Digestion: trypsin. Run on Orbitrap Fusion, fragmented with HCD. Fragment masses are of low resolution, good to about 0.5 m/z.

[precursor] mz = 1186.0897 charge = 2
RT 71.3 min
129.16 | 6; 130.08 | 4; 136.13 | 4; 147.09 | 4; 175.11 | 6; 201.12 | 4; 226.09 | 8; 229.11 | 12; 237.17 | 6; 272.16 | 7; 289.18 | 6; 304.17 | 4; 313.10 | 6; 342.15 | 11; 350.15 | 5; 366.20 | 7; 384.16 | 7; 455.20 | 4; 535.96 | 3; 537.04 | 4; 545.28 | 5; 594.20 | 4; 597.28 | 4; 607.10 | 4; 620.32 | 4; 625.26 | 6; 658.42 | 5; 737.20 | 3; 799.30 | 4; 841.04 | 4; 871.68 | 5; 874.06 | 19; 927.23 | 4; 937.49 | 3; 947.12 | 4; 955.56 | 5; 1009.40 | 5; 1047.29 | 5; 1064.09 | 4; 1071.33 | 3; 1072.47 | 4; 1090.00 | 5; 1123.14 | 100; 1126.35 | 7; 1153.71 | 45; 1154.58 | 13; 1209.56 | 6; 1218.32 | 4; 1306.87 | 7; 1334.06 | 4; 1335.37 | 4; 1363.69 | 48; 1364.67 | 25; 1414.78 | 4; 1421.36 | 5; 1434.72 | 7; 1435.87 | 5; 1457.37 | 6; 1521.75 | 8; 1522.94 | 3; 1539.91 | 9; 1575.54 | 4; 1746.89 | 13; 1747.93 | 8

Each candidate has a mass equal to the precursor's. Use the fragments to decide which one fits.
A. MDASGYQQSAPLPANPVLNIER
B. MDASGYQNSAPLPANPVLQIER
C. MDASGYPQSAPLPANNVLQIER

Answer: C

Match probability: 0.99
Ions assigned: 136.13 = Imm-Y | 175.11 = y1 | 229.11 = b2-H2O | 304.17 = y2 | 545.28 = y4 | 597.28 = a6 | 607.10 = b6-H2O | 625.26 = b6 | 658.42 = y5 | 874.06 = y16 2+ | 955.56 = y17 2+ | 1153.71 = y10 | 1154.58 = y10 iso1 | 1363.69 = y12 | 1364.67 = y12 iso1 | 1434.72 = y13 | 1435.87 = y13 iso1 | 1521.75 = y14 | 1522.94 = y14 iso1 | 1746.89 = y16 | 1747.93 = y16 iso1